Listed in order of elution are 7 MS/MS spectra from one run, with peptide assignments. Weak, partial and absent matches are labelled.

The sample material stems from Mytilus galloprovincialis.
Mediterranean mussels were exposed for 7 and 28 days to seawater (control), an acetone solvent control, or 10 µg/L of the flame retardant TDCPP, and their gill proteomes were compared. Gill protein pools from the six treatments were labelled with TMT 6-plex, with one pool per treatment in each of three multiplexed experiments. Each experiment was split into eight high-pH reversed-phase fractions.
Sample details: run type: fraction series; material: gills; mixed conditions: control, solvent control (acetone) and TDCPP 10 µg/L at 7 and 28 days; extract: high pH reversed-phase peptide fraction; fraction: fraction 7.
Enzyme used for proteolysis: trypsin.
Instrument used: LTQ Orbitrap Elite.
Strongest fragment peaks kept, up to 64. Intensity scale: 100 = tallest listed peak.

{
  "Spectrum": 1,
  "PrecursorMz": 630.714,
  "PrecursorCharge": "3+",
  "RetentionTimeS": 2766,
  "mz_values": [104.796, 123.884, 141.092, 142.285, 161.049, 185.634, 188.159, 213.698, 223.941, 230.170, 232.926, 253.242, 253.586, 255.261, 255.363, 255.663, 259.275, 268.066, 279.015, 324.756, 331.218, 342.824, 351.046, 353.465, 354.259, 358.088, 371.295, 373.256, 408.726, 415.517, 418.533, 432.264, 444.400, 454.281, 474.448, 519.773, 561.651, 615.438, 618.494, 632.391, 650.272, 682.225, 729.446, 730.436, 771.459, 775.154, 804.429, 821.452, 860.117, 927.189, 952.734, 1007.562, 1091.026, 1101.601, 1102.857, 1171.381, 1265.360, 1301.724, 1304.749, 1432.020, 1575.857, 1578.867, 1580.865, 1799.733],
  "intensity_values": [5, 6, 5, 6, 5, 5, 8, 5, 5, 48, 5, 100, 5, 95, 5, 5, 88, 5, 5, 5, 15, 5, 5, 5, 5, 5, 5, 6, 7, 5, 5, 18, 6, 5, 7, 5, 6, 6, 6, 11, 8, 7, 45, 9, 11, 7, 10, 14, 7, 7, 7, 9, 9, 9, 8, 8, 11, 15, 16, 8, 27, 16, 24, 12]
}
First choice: [+229.1629]-TTPTSSK[+229.1629]PQQK[+229.1629] (0.80)
Matched peaks: 230.170 tag ion, 331.218 b(1), 432.264 b(2), 632.391 y(3), 729.446 y(4), 771.459 y(10)-H2O 2+, 804.429 b(6)

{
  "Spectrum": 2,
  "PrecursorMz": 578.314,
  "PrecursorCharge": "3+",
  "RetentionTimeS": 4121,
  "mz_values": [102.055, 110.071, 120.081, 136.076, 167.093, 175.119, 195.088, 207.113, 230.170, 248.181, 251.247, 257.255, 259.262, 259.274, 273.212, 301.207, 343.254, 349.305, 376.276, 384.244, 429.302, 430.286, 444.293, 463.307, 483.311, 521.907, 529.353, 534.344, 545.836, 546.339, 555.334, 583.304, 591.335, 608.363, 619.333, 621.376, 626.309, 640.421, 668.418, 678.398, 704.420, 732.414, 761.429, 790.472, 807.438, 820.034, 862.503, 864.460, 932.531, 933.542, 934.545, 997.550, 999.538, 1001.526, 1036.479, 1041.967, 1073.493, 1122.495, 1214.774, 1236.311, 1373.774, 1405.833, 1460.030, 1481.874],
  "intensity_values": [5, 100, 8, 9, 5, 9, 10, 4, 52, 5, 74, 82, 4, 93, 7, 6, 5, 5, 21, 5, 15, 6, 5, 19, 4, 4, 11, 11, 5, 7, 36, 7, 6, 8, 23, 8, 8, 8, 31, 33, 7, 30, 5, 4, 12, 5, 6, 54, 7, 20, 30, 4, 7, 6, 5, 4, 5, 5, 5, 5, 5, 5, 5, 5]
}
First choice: [+229.1629]-LM[+15.9949]ELHGEGSASK[+229.1629] (0.99)
PTMs: a TMT 6/10/11-plex tag on the N-terminus, oxidation on M2 and a TMT 6/10/11-plex tag on K12; Theoretical neutral mass: 1731.9231 Da
Matched peaks: 102.055 immonium E, 110.071 immonium H, 230.170 tag ion, 343.254 b(1), 376.276 y(1), 463.307 y(2), 534.344 y(3), 555.334 b(3)-CH4SO, 591.335 a(3), 619.333 b(3), 621.376 y(4), 668.418 b(4)-CH4SO, 678.398 y(5), 704.420 a(4), 732.414 b(4), 807.438 y(6), 862.503 b(6)-CH4SO, 864.460 y(7), 1001.526 y(8)

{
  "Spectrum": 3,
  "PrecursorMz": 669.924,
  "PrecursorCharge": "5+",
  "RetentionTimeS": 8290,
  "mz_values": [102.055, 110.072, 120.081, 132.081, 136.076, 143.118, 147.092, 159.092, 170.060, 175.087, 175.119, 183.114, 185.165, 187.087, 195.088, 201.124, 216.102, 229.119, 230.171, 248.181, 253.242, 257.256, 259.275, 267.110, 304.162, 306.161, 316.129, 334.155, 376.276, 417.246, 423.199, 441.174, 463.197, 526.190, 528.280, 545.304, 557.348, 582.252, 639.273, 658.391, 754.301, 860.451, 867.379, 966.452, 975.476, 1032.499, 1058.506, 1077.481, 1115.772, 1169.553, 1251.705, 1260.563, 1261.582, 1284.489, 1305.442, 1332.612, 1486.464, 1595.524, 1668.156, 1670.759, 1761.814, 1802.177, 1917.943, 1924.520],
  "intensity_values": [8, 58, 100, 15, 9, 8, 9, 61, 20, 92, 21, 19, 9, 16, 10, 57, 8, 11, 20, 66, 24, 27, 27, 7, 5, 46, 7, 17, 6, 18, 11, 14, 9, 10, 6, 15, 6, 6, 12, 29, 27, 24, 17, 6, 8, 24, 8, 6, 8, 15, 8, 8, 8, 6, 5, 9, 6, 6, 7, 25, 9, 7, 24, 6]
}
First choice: [+229.1629]-FWEVISDEHGIDPTGTYHGDSDLQLER (0.90)
PTMs: a TMT 6/10/11-plex tag on the N-terminus; Theoretical neutral mass: 3344.5789 Da
Matched peaks: 102.055 immonium E, 110.072 immonium H, 120.081 immonium F, 136.076 immonium Y, 159.092 immonium W, 175.119 y(1), 230.171 tag ion, 304.162 y(2), 417.246 y(3), 423.199 HGID internal, 528.280 y(4)-NH3, 545.304 y(4), 658.391 y(5), 860.451 y(7), 975.476 y(8), 1032.499 y(9), 1169.553 y(10), 1332.612 y(11), 1670.759 y(15)-H2O

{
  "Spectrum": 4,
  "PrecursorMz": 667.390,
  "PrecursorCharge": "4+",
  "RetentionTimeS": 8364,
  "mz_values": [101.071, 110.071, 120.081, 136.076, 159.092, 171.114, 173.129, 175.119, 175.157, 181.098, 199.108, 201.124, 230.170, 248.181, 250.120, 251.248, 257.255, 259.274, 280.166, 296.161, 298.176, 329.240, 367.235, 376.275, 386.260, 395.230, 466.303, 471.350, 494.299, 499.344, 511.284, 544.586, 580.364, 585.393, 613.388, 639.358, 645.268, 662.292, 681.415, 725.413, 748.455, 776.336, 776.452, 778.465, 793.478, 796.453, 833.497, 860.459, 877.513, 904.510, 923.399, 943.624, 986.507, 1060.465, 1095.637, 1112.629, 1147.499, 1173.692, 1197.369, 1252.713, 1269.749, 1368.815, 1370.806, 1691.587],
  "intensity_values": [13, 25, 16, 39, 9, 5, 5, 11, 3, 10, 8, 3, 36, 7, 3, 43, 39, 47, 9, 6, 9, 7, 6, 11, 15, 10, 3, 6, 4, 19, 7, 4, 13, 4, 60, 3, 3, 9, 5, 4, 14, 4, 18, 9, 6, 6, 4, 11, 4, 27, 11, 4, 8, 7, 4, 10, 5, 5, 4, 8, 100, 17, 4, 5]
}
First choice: [+229.1629]-VGINYQPPTVVPGGDLAK[+229.1629]VQR (0.99)
PTMs: a TMT 6/10/11-plex tag on the N-terminus and a TMT 6/10/11-plex tag on K18; Theoretical neutral mass: 2665.5321 Da
Matched peaks: 101.071 immonium Q, 136.076 immonium Y, 171.114 GI internal, 173.129 TV-CO internal, 175.119 y(1), 181.098 PT-H2O internal, 199.108 PT internal, 201.124 TV internal, 230.170 tag ion, 280.166 PTV-H2O internal, 296.161 PPT internal, 298.176 PTV internal, 329.240 b(1), 386.260 b(2), 395.230 PPTV internal, 471.350 a(3), 494.299 PPTVV internal, 499.344 b(3), 585.393 a(4), 613.388 b(4), 748.455 a(5), 776.452 b(5), 833.497 y(14) 2+, 904.510 b(6), 943.624 y(6), 1173.692 b(19)-H2O 2+, 1252.713 y(10)-NH3, 1269.749 y(10), 1368.815 y(11)

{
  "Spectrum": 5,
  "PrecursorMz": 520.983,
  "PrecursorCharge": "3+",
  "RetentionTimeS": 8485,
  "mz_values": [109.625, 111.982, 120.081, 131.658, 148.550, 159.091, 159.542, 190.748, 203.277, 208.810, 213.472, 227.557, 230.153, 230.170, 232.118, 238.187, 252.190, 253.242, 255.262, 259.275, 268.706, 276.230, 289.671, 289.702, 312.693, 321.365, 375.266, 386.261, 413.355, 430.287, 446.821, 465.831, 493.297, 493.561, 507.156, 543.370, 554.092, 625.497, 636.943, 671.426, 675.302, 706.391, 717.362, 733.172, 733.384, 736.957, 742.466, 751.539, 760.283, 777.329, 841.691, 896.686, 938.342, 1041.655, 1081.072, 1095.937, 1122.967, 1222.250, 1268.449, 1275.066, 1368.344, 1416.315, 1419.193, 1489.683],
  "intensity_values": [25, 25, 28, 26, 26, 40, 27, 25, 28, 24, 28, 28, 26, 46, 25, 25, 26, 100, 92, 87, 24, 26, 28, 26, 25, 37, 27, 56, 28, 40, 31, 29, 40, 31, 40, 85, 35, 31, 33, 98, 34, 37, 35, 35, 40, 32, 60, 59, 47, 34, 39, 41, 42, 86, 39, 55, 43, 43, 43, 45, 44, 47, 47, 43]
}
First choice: [+229.1629]-SLLQALNESK[+229.1629] (0.90)
PTMs: a TMT 6/10/11-plex tag on the N-terminus and a TMT 6/10/11-plex tag on K10; Theoretical neutral mass: 1559.9289 Da
Matched peaks: 230.170 tag ion, 430.287 b(2), 543.370 b(3), 671.426 b(4), 706.391 y(4), 742.466 b(5)

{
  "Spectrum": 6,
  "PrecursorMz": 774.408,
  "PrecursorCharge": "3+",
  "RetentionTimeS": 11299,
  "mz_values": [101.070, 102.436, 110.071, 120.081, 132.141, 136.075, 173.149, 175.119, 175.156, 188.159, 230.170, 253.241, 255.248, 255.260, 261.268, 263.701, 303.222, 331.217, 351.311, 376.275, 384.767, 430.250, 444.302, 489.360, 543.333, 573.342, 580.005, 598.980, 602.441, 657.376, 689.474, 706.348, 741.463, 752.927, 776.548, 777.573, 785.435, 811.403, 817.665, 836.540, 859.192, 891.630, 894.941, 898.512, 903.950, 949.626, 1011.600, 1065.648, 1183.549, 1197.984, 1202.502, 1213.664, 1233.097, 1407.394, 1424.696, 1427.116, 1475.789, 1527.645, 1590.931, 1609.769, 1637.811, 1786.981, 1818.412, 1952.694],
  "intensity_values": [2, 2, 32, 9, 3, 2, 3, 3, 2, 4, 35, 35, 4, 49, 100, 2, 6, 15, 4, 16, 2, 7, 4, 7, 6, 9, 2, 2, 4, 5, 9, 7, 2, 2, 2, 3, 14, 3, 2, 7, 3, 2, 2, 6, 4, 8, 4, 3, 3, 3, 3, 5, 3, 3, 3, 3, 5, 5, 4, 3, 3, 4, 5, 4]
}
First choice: [+229.1629]-EALNQLLQTNNFPEFTGR (0.90)
PTMs: a TMT 6/10/11-plex tag on the N-terminus; Theoretical neutral mass: 2320.2014 Da
Matched peaks: 101.070 immonium Q, 120.081 immonium F, 175.119 y(1), 230.170 tag ion, 331.217 a(1), 430.250 b(2), 543.333 b(3), 657.376 b(4), 706.348 y(6), 785.435 b(5), 898.512 b(6), 1011.600 b(7)

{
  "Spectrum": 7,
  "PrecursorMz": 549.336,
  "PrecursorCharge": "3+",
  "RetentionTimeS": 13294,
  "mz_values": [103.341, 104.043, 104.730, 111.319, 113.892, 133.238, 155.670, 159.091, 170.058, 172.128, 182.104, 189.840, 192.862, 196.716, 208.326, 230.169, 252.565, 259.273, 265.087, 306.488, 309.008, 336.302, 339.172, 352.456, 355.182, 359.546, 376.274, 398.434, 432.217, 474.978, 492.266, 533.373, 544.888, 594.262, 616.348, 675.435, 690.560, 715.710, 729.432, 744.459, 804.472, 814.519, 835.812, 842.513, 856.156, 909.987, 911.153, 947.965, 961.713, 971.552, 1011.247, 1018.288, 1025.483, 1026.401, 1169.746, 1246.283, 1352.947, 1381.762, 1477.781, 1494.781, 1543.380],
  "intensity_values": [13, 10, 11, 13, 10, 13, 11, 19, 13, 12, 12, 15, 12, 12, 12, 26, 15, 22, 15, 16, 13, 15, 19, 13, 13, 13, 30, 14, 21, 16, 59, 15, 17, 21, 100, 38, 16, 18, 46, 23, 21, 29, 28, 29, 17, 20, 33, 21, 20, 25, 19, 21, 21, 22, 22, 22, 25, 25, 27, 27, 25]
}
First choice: [+229.1629]-LASDLLEWIK[+229.1629] (0.99)
PTMs: a TMT 6/10/11-plex tag on the N-terminus and a TMT 6/10/11-plex tag on K10; Theoretical neutral mass: 1644.9856 Da
Matched peaks: 159.091 immonium W, 230.169 tag ion, 376.274 y(1), 616.348 b(4), 675.435 y(3), 729.432 b(5), 804.472 y(4), 814.519 a(6), 842.513 b(6), 971.552 b(7)